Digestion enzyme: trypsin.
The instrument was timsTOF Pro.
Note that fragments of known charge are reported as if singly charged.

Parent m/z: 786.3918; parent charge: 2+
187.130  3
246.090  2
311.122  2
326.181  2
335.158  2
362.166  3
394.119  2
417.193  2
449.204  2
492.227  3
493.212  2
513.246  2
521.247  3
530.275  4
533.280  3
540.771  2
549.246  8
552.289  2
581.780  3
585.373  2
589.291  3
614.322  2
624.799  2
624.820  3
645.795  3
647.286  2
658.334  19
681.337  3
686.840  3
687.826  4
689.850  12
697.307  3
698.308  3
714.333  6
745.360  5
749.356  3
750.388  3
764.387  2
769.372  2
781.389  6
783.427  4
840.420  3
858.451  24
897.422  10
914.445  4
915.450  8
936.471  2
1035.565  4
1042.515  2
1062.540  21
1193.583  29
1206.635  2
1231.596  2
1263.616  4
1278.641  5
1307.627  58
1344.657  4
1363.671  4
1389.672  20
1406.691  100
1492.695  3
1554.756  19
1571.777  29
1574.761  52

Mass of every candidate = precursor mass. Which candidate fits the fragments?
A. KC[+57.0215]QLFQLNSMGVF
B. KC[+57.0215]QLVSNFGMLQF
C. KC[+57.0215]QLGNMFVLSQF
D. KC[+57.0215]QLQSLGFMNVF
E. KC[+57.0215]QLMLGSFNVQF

Option D. For the b and y ions, the match counts are 5 for A, 5 for B, 5 for C, 12 for D and 5 for E.

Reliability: confident, 99%
Labelled peaks: 246.09 internal MN | 362.17 y3-NH3 | 417.19 b3 | 492.23 y4-H2O | 493.21 y4-NH3 | 513.25 b4-NH3 | 530.28 b4 | 645.80 b11-NH3 2+ | 658.33 b5 | 697.31 y6-NH3 | 714.33 y6 | 745.36 b6 | 858.45 b7 | 897.42 y8-NH3 | 914.45 y8 | 1042.52 y9 | 1062.54 b9 | 1193.58 b10 | 1307.63 b11 | 1389.67 b12-NH3 | 1406.69 b12 | 1571.78 parent